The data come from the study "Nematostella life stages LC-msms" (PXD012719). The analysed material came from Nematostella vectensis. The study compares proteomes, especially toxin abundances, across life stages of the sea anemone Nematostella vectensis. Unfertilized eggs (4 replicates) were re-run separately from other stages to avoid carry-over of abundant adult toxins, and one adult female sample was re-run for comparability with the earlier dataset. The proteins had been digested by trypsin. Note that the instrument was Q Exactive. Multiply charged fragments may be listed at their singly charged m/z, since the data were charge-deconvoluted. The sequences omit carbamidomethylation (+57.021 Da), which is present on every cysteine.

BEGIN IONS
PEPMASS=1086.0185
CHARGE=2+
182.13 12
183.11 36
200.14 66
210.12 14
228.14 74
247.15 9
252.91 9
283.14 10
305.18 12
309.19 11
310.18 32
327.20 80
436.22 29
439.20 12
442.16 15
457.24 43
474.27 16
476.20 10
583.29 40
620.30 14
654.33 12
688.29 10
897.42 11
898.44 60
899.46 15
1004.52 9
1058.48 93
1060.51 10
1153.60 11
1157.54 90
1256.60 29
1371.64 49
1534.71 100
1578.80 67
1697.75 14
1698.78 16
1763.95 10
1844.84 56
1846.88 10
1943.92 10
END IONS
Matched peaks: y(3) +ASK (305.18), y(4) +M (436.22), y(5) +F (583.29), y(6) +A (654.33), y(8) +PF (898.44), y(9) +C (1058.48), y(10) +V (1157.54), y(11) +V (1256.60), y(12) +D (1371.64), y(13) +Y (1534.71), y(14) +Y (1697.75), y(15) +F (1844.84), y(16) +V (1943.92), b(2) +QV (228.14), b(3) +V (327.20), b(4) +F (474.27), b(2)-H2O (210.12), b(3)-H2O (309.19), b(3)-NH3 (310.18), b(4)-NH3 (457.24), b(5)-NH3 (620.30), b(7)-H2O (897.42), a(2) (200.14), internal-VF (247.15), internal-YYD (442.16), internal-CPFA (476.20)
Best match: QVVFYYDVVCPFAFMASK - 99%
Modifications: only the fixed ones
Precursor mass error: -2.0 ppm
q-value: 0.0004
Order not fixed by the main ion series: Q1-V2, P11-F12, A16-K18